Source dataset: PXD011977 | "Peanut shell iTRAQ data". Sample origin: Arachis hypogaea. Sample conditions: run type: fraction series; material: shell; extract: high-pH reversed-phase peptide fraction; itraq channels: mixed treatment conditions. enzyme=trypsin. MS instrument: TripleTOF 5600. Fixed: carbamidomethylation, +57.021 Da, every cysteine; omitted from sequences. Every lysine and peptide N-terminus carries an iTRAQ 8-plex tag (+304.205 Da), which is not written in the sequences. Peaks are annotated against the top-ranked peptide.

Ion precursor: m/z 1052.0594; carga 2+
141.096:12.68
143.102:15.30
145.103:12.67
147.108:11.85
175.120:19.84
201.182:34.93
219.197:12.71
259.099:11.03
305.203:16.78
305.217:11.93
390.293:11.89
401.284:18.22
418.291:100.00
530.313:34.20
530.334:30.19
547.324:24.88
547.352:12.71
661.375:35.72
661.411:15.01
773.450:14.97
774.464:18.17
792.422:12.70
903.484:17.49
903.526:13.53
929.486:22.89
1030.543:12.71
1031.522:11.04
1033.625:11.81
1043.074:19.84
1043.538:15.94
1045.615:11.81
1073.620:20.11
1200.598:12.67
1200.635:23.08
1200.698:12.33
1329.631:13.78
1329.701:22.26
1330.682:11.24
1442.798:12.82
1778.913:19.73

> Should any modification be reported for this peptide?
The answer is no.

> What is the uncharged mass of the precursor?
Applying (m/z − 1.00728) × 2 yields 2102.104 Da.

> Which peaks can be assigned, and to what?
y1 175.12, y3 401.28, y4 530.33, y6 792.42, y7 929.49, y8 1030.54, y10 1200.64, y11 1329.70, b1 418.29, b3 661.38, b4 774.46, b5 903.53, b7 1073.62, a7 1045.62, parent-H2O++ 1043.07

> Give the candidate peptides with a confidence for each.
IENIEGLTHFDEILR - secure, 99%

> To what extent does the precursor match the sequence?
Calc. m/z 1052.0730, error -12.9 ppm.

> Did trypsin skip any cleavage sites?
No site was missed.

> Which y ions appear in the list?
y1, y3, y4, y6, y7, y8, y10 and y11.

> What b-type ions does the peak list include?
b1, b3, b4, b5 and b7.